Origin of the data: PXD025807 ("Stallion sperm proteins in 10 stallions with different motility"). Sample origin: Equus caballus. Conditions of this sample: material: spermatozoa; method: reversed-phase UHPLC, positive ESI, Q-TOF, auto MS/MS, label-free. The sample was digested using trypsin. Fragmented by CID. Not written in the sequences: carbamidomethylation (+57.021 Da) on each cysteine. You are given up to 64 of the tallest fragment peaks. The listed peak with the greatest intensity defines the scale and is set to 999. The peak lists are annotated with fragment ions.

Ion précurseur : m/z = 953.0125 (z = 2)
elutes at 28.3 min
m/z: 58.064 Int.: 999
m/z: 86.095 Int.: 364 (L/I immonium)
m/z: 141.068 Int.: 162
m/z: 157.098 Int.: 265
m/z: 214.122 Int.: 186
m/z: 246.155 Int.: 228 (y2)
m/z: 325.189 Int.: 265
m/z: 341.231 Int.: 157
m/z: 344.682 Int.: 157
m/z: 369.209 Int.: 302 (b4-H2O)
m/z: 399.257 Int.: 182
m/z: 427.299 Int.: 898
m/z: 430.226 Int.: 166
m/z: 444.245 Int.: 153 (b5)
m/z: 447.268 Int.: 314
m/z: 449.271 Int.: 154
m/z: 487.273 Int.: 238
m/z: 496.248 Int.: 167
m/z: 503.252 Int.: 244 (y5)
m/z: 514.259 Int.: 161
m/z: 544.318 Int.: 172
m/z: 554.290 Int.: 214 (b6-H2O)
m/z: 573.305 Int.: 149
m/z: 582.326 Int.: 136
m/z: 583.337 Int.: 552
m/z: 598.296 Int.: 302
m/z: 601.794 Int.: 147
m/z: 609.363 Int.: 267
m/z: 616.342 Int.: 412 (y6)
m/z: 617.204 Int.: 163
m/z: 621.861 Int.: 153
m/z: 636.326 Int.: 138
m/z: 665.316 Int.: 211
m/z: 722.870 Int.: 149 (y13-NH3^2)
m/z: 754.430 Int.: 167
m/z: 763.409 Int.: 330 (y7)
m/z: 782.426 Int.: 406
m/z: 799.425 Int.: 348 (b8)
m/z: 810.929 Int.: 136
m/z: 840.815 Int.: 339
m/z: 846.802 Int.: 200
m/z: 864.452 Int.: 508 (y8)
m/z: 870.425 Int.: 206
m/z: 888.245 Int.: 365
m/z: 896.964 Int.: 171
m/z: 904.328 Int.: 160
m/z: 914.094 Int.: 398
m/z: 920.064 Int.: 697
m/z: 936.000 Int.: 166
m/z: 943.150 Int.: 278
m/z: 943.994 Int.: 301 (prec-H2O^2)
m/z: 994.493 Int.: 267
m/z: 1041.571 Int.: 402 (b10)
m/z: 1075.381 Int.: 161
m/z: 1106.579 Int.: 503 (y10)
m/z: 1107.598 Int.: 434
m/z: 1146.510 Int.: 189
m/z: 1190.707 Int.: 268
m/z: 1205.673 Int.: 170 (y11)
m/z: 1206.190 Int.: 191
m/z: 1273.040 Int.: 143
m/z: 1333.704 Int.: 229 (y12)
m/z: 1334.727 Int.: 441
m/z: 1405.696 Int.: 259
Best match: LATTGQQVLETFIGEAAR
ID confidence: firm, 99%
Elemental formula: C83H137N23O28 | Precursor error: +5.3 ppm | Share of listed intensity explained: 27% | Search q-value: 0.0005 | Protein match: Actin like 9 (A0A3Q2HAZ2) | Order not shown by the fragments: L1-G5, L9-E10, G14-A16, A17-R18